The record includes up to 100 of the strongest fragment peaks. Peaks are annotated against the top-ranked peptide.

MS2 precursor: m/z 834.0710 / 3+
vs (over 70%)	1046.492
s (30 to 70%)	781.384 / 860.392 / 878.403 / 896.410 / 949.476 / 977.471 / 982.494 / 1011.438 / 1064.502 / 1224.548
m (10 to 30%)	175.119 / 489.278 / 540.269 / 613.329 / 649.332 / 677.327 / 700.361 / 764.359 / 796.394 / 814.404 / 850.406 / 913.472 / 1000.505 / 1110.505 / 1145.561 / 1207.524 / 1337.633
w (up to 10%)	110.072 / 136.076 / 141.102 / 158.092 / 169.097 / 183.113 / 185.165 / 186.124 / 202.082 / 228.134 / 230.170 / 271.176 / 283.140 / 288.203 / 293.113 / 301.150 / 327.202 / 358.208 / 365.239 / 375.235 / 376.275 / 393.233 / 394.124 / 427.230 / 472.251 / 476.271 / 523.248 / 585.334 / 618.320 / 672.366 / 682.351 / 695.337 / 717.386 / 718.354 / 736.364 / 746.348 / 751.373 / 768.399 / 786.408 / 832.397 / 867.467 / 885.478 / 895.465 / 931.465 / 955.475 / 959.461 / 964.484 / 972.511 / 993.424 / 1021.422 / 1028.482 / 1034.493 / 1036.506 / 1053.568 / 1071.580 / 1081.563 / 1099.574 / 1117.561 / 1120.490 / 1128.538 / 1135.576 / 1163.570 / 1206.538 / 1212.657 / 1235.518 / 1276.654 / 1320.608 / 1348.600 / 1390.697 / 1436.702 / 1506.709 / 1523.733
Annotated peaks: H immonium = 110.072, Y immonium = 136.076, y1-17 = 158.092, y1 = 175.119, SN internal = 202.082, LN internal = 228.134, cleaved tag = 230.170, y2-17 = 271.176, y2 = 288.203, YE internal = 293.113, y5-17^2 = 301.150, VLN internal = 327.202, y3-17 = 358.208, a1 = 365.239, y3 = 375.235, b1 = 393.233, DDY internal = 394.124, y4-17 = 472.251, b2-64 = 476.271, y4 = 489.278, b2 = 540.269, b3-64 = 613.329, y5 = 618.320, a3 = 649.332, b3 = 677.327, b4-64 = 700.361, a4 = 736.364, b4-18 = 746.348, b4 = 764.359, y6 = 781.384, b5-64 = 814.404, a5 = 850.406, b5-18 = 860.392, b5 = 878.403, y7 = 896.410, b6-64 = 913.472, a6 = 949.476, b6-18 = 959.461, b6 = 977.471, y8-18 = 993.424, b7-64 = 1000.505, y8 = 1011.438, a7 = 1036.506, b7-18 = 1046.492, b7 = 1064.502, b8-64 = 1099.574, y9 = 1110.505, a8 = 1135.576, b8-18 = 1145.561, b8 = 1163.570, y10-18 = 1206.538, y10-17 = 1207.524, b9-64 = 1212.657, y10 = 1224.548, b9 = 1276.654, y11-17 = 1320.608, y11 = 1337.633, b10 = 1390.697, y12 = 1436.702, y13-17 = 1506.709, y13 = 1523.733
Peptide call: [TMT6plex]-YM[Oxidation]HSNVSVLNVDDYENSIR
Confidence: very high
PTMs: a TMT 6/10/11-plex tag on the N-terminus and oxidation on M2
Calculated monoisotopic mass: 2499.1903 Da
Precursor mass error: +0.4 ppm
Explained intensity: 84%
Bonds covered: 18 of 18
Measured neutral mass: 2499.191 Da
Residues whose order the peaks leave open: none

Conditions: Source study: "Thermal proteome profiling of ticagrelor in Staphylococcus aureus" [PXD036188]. The origin of the sample is Staphylococcus aureus. Experimental condition: tmt mix: ticagrelor doses and temperatures (2D thermal proteome profiling). Enzyme used for proteolysis: trypsin. Acquisition was done on Q Exactive.